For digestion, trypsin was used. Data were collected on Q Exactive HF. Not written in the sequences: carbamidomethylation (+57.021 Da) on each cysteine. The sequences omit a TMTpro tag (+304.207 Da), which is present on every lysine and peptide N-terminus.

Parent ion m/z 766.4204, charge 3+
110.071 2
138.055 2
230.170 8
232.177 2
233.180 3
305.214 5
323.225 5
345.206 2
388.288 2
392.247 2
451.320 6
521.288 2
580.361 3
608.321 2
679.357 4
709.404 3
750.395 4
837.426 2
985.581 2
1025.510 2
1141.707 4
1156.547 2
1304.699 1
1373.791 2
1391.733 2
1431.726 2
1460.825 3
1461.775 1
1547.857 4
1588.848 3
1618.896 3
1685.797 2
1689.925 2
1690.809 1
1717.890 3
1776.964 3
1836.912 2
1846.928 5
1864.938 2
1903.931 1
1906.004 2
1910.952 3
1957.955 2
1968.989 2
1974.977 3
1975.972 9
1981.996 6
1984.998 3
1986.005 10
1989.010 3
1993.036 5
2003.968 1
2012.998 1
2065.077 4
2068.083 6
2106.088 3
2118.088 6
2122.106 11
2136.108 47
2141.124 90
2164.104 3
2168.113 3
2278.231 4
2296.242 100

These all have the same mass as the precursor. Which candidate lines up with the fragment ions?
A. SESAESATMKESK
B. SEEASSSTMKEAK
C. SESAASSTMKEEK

SESAASSTMKEEK, listed as C. The matched b and y ions number 10 for A, 6 for B and 22 for C.

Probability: 99%
Annotated peaks:
- whole tag, 305.214
- b1, 392.247
- y1, 451.320
- b2, 521.288
- y2, 580.361
- b3, 608.321
- b4, 679.357
- y3, 709.404
- b5, 750.395
- b6, 837.426
- b8, 1025.510
- y4, 1141.707
- b9, 1156.547
- y6, 1373.791
- y7, 1460.825
- y8, 1547.857
- b10, 1588.848
- y9, 1618.896
- y10, 1689.925
- b11, 1717.890
- y11, 1776.964
- b12, 1846.928
- y12, 1906.004